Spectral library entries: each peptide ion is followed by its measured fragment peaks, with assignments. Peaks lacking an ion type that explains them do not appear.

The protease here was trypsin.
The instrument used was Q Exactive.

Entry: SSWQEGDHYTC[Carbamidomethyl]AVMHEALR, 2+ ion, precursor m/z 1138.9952
• 159.09 = 68 "imm. W"
• 175.12 = 42 "y1"
• 301.13 = 22 "internal-HY"
• 343.14 = 24 "b3-H2O"
• 359.24 = 36 "y3"
• 488.29 = 26 "y4"
• 625.34 = 50 "y5"
• 756.38 = 61 "y6"
• 855.45 = 31 "y7"
• 926.49 = 52 "y8"
• 927.36 = 32 "b8"
• 1086.52 = 31 "y9"
• 1129.99 = 29 "p-H2O^2"
• 1130.49 = 44 "p-NH3^2"
• 1187.57 = 100 "y10"
• 1350.63 = 80 "y11"
• 1487.69 = 71 "y12"
• 1659.74 = 39 "y14"
• 1788.77 = 26 "y15"
Posterior probability: 99%